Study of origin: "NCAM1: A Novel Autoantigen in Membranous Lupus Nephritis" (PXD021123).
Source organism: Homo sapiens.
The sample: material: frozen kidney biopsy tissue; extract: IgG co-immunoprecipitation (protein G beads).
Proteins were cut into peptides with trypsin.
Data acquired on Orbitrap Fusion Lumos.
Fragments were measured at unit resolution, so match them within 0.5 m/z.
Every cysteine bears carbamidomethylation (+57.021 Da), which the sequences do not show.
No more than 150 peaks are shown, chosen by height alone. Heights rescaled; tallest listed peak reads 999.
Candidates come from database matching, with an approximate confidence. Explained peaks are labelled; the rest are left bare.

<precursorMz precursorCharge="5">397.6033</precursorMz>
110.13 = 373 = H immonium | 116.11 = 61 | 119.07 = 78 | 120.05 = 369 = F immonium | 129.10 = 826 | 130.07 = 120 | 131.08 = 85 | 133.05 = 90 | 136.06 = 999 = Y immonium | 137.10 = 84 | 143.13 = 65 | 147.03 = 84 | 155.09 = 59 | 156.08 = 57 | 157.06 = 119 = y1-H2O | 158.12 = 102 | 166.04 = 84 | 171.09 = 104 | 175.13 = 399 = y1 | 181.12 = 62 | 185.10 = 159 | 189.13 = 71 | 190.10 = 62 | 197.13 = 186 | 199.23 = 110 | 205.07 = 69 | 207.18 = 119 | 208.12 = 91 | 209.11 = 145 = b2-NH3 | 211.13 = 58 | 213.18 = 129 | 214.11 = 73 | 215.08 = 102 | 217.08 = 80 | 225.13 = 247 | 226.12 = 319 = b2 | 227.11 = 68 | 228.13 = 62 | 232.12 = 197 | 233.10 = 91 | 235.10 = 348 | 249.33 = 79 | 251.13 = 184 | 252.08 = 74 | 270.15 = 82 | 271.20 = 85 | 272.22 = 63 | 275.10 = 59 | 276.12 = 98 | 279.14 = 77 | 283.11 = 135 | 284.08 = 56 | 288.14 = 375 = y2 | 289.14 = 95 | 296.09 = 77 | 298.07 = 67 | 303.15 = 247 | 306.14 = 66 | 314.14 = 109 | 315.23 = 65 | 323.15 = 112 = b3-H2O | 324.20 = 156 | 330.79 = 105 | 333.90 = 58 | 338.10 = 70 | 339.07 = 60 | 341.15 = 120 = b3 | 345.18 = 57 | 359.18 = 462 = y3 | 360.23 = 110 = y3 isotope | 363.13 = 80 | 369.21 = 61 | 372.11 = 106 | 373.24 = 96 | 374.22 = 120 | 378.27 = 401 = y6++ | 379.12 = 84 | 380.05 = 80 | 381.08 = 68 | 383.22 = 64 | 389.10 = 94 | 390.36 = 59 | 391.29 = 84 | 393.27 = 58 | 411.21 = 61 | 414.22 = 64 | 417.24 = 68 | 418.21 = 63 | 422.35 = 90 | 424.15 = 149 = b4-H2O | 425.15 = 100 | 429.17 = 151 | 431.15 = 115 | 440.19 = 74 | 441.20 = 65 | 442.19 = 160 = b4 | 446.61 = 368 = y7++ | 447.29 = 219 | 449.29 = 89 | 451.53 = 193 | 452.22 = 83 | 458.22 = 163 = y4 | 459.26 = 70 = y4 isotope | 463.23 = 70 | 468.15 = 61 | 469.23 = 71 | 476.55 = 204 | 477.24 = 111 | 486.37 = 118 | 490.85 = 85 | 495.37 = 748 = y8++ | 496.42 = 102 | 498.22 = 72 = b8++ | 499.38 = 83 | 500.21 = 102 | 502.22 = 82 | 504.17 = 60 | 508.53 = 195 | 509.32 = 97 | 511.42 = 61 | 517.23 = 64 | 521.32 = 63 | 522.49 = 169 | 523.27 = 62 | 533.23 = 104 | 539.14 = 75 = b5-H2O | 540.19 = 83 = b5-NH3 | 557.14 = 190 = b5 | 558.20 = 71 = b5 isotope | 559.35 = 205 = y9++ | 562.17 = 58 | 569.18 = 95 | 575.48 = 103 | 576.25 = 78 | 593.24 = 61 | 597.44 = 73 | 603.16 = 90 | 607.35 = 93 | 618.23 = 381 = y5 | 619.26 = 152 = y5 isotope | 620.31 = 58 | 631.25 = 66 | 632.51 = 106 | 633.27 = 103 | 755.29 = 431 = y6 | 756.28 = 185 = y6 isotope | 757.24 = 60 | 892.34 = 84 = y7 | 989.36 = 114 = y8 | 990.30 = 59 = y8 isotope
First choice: KPDTDYFKPHHCVALR, 99%
Elemental formula: C89H134N26O24S
Calculated mass: 1982.9785 Da
Bond coverage: 13 of 15
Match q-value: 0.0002
Organism: Homo sapiens
Order not shown by the fragments: K1-P2, Y6-F7